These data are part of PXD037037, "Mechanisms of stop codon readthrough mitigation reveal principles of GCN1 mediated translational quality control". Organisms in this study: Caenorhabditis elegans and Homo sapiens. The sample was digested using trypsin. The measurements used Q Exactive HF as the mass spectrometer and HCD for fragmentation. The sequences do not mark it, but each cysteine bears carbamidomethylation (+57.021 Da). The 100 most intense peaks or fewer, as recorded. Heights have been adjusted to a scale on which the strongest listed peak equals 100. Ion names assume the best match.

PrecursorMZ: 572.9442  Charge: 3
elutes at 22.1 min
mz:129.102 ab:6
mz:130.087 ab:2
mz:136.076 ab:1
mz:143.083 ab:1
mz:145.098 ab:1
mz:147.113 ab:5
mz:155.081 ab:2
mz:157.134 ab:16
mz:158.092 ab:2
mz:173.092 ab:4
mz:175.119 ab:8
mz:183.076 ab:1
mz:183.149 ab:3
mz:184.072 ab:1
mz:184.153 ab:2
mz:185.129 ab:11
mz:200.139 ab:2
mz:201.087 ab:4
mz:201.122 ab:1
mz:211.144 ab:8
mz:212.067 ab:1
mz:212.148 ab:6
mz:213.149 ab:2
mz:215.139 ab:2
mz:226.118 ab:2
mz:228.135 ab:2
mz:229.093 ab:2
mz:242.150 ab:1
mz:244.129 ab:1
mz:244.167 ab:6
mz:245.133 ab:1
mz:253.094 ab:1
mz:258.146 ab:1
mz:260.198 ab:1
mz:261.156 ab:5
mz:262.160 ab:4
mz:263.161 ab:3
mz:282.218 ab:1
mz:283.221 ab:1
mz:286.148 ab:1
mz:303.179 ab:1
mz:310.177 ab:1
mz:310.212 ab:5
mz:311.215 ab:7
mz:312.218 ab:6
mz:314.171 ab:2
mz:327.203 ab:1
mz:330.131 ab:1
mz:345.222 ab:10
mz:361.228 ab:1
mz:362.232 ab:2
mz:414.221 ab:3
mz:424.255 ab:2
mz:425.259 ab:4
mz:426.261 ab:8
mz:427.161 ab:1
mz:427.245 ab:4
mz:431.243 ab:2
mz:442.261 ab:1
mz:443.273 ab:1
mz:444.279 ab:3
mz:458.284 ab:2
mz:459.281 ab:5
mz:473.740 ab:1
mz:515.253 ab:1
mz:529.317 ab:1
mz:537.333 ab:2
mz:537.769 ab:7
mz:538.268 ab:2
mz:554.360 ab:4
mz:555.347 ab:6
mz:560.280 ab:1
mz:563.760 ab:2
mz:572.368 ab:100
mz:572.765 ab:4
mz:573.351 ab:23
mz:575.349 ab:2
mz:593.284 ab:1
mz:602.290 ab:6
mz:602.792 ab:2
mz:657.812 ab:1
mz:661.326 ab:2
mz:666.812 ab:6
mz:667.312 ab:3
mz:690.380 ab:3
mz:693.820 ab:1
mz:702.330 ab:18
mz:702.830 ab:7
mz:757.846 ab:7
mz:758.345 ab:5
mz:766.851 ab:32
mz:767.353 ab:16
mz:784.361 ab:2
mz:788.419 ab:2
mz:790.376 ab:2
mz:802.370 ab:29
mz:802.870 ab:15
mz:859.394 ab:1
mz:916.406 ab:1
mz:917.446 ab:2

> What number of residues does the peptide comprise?
14 residues in total.

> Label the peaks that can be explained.
175.119 = y1+ | 303.179 = y2+ | 560.280 = y4+ | 661.326 = y5+ | 790.376 = y6+ | 473.740 = y7++ | 537.769 = y8++ | 602.290 = y9++ | 666.812 = y10++ | 702.330 = y11++ | 766.851 = y12++ | 802.370 = y13++ | 185.129 = b2+ | 314.171 = b3+ | 158.092 = y1-NH3+ | 286.148 = y2-NH3+ | 593.284 = y9-H2O++ | 657.812 = y10-H2O++ | 693.820 = y11-NH3++ | 757.846 = y12-H2O++ | 157.134 = a2+ | 173.092 = internal AE-CO | 183.076 = internal AE-H2O | 201.087 = internal AE | 330.131 = internal EAE | 538.268 = y8++ 13C | 602.792 = y9++ 13C | 667.312 = y10++ 13C | 702.830 = y11++ 13C | 758.345 = y12-H2O++ 13C | 767.353 = y12++ 13C | 802.870 = y13++ 13C

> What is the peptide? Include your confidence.
LAEAEEQRETEQQR
Confidence: 99%